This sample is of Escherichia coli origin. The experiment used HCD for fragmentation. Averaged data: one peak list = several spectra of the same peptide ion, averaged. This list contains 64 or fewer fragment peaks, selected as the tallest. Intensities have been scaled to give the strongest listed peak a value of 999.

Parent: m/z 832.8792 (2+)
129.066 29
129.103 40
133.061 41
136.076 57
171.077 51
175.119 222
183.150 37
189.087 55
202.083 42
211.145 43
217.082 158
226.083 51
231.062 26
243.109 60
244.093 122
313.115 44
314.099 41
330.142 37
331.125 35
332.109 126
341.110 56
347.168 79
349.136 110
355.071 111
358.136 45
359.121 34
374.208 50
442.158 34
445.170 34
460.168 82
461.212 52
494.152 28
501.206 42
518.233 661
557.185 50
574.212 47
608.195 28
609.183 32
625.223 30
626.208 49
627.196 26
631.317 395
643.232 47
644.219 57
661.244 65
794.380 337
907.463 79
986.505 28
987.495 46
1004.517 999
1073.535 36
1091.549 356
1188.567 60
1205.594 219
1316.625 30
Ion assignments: y1 +R = 175.119, y3 +GD = 347.168, y4 +N = 461.212, y5 +G = 518.233, y6 +I = 631.317, y7 +Y = 794.380, y8 +L = 907.463, y9 +P = 1004.517, y10 +S = 1091.549, y11 +N = 1205.594, b2 +TD = 217.082, b3 +D = 332.109, b4 +Q = 460.168, b5 +N = 574.212, b6 +S = 661.244, y3-NH3 = 330.142, y5-NH3 = 501.206, y9-H2O = 986.505, y9-NH3 = 987.495, y10-H2O = 1073.535, y11-NH3 = 1188.567, y12-NH3 = 1316.625, b3-H2O = 314.099, b4-H2O = 442.158, b5-NH3 = 557.185, b6-H2O = 643.232, b6-NH3 = 644.219, a2 = 189.087, internal PL-CO = 183.150, internal NS = 202.083, internal PL = 211.145, internal DD = 231.062, internal QN = 243.109, internal DQ = 244.093, internal DQN = 358.136, internal DDQ = 359.121, internal PLY = 374.208, internal DQNS = 445.170, imm(Y) = 136.076
Sequence: TDDQNSPLYIGNGDR - very strong, 99%
Explained intensity: 87%; Stretches of unproven order: T1-D2, G13-D14